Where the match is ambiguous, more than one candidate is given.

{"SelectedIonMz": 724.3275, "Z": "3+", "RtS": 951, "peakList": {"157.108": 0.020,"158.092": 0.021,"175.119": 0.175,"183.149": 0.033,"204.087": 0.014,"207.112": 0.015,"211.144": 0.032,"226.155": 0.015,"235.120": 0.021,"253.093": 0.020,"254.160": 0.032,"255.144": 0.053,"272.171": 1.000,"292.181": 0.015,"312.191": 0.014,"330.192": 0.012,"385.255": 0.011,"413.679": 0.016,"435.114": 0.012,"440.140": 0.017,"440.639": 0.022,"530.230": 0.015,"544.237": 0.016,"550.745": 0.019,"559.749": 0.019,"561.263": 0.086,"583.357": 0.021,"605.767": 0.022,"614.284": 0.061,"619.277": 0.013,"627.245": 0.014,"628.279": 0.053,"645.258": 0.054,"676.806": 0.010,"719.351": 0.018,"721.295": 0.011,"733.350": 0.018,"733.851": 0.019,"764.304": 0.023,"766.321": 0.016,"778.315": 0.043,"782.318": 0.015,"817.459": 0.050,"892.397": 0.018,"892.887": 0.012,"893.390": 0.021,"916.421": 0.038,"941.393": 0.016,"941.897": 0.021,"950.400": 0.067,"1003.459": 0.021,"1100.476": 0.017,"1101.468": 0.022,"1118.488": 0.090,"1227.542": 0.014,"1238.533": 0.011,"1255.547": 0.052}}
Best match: RSTTDCGGPKDHPLTCDDPR [99%]
Chemical formula: C86H139N29O33S2
Monoisotopic mass: 2169.9532 Da
Error: +3.5 ppm
Explained intensity: 84%
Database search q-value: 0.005
Residues the ladder does not order: R1-D5, C6-G7, P9-K10, T15-D17
Identified fragments: 175.12 is y1, 272.17 is y2, 916.42 is y8, 561.26 is b5, 721.30 is b7, 778.32 is b8, 1003.46 is b10, 1118.49 is b11, 559.75 is b11++, 1255.55 is b12, 628.28 is b12++, 676.81 is b13++, 733.35 is b14++, 892.89 is b17++, 950.40 is b18++, 157.11 is y1-H2O, 158.09 is y1-NH3, 254.16 is y2-H2O, 255.14 is y2-NH3, 544.24 is b5-NH3, 1100.48 is b11-H2O, 1101.47 is b11-NH3, 550.75 is b11-H2O++, 1238.53 is b12-NH3, 619.28 is b12-H2O++, 941.39 is b18-H2O++, 941.90 is b18-NH3++, 183.15 is int PL-CO, 211.14 is int PL, 226.16 is int PK, 235.12 is int HP, 253.09 is int DH, 312.19 is int PLT, 530.23 is int PLTCD, 645.26 is int PLTCDD, 733.85 is b14++ iso1, 893.39 is b17++ iso1

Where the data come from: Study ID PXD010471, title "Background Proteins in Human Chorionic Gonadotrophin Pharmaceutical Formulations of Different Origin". This one is from Homo sapiens. Protein digestion was performed with trypsin. Fragmentation was carried out by HCD, with Q Exactive as the instrument.